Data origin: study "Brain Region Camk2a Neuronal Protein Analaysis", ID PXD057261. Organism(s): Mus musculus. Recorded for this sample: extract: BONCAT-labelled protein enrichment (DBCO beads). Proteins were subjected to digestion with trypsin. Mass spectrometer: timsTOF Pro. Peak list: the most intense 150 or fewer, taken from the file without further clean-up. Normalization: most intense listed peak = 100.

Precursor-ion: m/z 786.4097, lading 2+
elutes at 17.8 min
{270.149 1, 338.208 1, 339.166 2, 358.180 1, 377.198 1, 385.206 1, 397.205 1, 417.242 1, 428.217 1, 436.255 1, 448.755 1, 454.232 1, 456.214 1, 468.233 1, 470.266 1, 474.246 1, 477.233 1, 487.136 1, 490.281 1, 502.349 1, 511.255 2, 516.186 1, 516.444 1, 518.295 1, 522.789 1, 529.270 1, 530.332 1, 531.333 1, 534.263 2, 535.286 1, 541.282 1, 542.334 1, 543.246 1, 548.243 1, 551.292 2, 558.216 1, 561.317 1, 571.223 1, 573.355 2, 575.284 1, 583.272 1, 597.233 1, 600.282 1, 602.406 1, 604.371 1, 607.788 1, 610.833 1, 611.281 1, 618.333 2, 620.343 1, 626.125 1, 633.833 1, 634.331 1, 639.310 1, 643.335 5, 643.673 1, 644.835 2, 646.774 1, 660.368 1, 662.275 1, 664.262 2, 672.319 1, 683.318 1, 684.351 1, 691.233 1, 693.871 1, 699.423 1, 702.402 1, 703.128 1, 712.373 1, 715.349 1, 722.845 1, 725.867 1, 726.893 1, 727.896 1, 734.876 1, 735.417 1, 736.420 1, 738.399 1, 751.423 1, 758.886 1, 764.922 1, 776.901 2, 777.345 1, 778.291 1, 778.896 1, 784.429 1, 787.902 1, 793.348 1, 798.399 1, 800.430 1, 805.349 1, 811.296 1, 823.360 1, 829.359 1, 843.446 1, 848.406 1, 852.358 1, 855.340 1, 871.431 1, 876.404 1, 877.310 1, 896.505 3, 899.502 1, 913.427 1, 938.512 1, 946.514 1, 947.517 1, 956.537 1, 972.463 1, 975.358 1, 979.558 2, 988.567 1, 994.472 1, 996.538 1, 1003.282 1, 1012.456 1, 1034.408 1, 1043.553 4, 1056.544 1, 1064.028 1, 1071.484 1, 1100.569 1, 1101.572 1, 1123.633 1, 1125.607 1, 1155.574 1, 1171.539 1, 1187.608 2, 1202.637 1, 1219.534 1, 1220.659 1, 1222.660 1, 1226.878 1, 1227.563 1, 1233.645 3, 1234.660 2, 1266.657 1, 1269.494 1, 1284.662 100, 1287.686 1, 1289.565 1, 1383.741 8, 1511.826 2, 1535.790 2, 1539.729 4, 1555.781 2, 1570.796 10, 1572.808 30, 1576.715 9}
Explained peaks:
- y(3) +LER, 417.24
- y(4) +I, 530.33
- y(8), 946.51
- y(9) +P, 1043.55
- y(10) +G, 1100.57
- y(11) +S, 1187.61
- y(12) +P, 1284.66
- y(13) +V, 1383.74
- b(4), 385.21
- b(6) +SG, 529.27
- b(12), 1155.57
- y(9)-CH4SO, 979.56
- y(12)-CH4SO, 1220.66
- y(12)-H2O, 1266.66
- y(12)-H2O(2+), 633.83
- y(12)-NH3(2+), 634.33
- b(3)-H2O, 270.15
- b(5)-H2O, 454.23
- b(6)-H2O, 511.26
- internal PSGP, 339.17
- y(4) iso1, 531.33
- y(8) iso1, 947.52
- y(10) iso1, 1101.57
Top hit: STVPSGPPM[Oxidation]TAILER (high)
Modified residues: oxidation on M9
Calculated mass: 1570.8025 Da
Precursor error: +1.5 ppm
Share of listed intensity explained: 46%
Bond coverage: 8 of 14
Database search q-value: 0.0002
Source protein: Myotubularin-related protein 5 (Sbf1, Q6ZPE2)
Neutral mass: 1570.805 Da